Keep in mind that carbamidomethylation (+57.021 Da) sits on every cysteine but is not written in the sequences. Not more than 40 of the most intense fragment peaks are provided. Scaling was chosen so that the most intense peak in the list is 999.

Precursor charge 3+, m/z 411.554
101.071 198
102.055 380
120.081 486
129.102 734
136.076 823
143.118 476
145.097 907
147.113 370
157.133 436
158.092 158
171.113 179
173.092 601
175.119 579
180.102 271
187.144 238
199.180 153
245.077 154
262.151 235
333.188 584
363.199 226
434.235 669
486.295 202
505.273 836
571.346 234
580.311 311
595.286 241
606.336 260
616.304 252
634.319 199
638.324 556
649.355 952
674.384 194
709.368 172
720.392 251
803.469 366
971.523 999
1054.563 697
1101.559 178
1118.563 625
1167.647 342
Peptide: IKDELEATASR
Confidence in the match: 99%
Also possible: none
Molecular formula: C51H89N15O20
Explained intensity: 24%
Bonds covered: 6 of 10
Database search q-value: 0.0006
From protein: Nuclear pore complex protein Nup155a (NbNup155a, W6JLG5)
Position in protein: 1195-1205
Neutral mass: 1231.640 Da
Order not shown by the fragments: I1-L5
Fragment annotation:
101.071 198 unassigned
102.055 380 imm. E
120.081 486 unassigned
129.102 734 unassigned
136.076 823 unassigned
143.118 476 unassigned
145.097 907 unassigned
147.113 370 unassigned
157.133 436 unassigned
158.092 158 y1-NH3
171.113 179 unassigned
173.092 601 unassigned
175.119 579 y1
180.102 271 unassigned
187.144 238 unassigned
199.180 153 unassigned
245.077 154 unassigned
262.151 235 y2
333.188 584 y3
363.199 226 unassigned
434.235 669 y4
486.295 202 unassigned
505.273 836 y5
571.346 234 unassigned
580.311 311 unassigned
595.286 241 unassigned
606.336 260 unassigned
616.304 252 y6-H2O
634.319 199 y6
638.324 556 unassigned
649.355 952 unassigned
674.384 194 unassigned
709.368 172 unassigned
720.392 251 unassigned
803.469 366 unassigned
971.523 999 unassigned
1054.563 697 unassigned
1101.559 178 y10-H2O
1118.563 625 unassigned
1167.647 342 unassigned

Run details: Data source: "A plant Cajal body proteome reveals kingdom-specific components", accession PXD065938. The sample material stems from Nicotiana benthamiana. Sample details: material: leaf nuclear fractions and isolated Cajal bodies; extract: fluorescence-activated sorted nuclei and particles, crosslink reversed; method: label-free, Orbitrap Exploris 480, top20 HCD; pooled peak list. Peptides were generated by digestion with trypsin. The peak lists were processed by MaxQuant, which moves fragments of known charge to their 1+ m/z.